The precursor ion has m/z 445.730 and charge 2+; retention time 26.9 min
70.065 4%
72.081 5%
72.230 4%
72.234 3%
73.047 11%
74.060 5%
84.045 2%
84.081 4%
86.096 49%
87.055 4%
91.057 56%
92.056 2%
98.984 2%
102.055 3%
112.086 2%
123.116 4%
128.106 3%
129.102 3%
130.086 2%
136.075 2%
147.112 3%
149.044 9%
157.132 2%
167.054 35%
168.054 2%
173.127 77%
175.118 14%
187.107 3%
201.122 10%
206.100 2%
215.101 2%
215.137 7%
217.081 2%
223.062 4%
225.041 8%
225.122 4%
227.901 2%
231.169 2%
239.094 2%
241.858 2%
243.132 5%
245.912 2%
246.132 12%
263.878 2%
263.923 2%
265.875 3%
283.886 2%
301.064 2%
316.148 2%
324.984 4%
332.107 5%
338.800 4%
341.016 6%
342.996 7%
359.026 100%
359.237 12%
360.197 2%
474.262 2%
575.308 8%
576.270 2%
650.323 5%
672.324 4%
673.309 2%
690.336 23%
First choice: SIDTDLAR
Est. probability: 98%
Modifications: none; Theoretical neutral mass: 889.4505 Da; Organism: Nitrospira moscoviensis
Fragment matches:
a2 173.127
immonium L/I 86.096
y6 690.336
y1 175.118
y3 359.237
b2 201.122
y5 575.308
immonium T 74.060
internal DTD 332.107
y6-H2O 672.324
y4 474.262
b3 316.148
immonium R-NH3 112.086
y6-NH3 673.309

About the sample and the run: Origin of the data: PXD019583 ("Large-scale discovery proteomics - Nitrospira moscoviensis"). Organism of origin: Nitrospira moscoviensis. Conditions of this sample: run type: fraction series; strain: M-1; genome: NZ_CP011801.1; material: cells; medium: NOB mineral salts medium with nitrite; setting: membrane bioreactor, steady state; extract: soluble protein fraction, high pH reversed-phase fractionated; fraction: high pH fraction 1. Proteolysis: trypsin. Data acquired on Q Exactive.